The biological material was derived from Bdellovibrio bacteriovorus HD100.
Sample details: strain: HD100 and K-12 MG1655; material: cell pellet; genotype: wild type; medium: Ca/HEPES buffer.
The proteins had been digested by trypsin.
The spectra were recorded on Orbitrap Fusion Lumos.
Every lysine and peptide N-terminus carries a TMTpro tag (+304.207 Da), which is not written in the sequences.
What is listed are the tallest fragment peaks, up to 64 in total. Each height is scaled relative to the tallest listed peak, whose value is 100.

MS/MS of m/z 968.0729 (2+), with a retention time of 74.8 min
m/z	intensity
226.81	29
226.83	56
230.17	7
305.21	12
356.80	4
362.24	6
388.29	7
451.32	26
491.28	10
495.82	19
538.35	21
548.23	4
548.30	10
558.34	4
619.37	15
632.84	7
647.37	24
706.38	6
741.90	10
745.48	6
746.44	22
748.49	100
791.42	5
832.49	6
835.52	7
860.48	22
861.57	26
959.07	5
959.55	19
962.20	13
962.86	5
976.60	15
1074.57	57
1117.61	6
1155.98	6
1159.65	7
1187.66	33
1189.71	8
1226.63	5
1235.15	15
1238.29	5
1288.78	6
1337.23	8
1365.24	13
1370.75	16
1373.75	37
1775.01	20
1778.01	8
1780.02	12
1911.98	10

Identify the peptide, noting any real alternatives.
GEGVVNVDIPLSK, probability 0.99

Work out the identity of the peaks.
y4 748.49; b8 1074.57; b9 1187.66; y1 451.32; y5 861.57; b4 647.37; b6 860.48; b5 746.44; y2 538.35; b7 959.55; y6 976.60; a4 619.37; tag ion 305.21; b3 548.30; b2 491.28; y8 1189.71; y9 1288.78; b1 362.24; a6 832.49; parent-18^2+ 959.07

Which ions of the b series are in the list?
b1, b2, b3, b4, b5, b6, b7, b8 and b9.